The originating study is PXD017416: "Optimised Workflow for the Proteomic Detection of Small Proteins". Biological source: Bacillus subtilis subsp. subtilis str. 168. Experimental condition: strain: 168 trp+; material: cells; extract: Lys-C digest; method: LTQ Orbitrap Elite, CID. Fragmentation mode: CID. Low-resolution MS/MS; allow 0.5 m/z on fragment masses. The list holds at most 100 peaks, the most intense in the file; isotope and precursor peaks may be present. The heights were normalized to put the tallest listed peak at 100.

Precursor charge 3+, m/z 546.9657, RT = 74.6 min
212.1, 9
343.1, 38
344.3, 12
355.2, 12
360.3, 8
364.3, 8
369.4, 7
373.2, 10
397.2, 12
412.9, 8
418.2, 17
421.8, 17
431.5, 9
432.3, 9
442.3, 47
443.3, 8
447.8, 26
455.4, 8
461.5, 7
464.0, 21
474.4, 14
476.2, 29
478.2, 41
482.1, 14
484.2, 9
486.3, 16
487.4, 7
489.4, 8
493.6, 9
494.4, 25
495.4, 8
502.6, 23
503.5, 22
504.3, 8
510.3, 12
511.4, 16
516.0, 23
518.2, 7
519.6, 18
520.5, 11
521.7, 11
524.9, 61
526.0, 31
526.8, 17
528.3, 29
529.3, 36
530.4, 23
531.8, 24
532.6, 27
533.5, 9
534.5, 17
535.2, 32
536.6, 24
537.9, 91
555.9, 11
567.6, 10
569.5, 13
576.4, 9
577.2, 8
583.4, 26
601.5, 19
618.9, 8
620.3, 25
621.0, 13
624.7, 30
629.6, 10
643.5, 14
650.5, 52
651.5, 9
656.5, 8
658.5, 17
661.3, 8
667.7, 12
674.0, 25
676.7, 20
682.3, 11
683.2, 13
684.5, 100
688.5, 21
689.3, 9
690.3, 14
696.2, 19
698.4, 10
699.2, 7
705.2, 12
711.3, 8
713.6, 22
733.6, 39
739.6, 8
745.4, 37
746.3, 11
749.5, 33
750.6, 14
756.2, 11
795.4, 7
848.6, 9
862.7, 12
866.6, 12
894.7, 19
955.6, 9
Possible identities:
1. [Carbamyl]-RSGASVSGPIPLPTEK (0.70)
Neutral mass: 1637.875 Da
Assigned peaks: 360.3 -> y3-NH3; 364.3 -> b8-H2O^2; 373.2 -> b8^2; 397.2 -> b4-H2O; 412.9 -> b9-H2O^2; 421.8 -> b9^2; 447.8 -> y8^2; 474.4 -> y4; 478.2 -> b10^2; 484.2 -> b5-H2O; 569.5 -> y11^2; 583.4 -> b12^2 or b6-H2O; 684.5 -> y6; 688.5 -> b7; 689.3 -> b7 iso1; 745.4 -> b8; 746.3 -> b8 iso1; 955.6 -> b10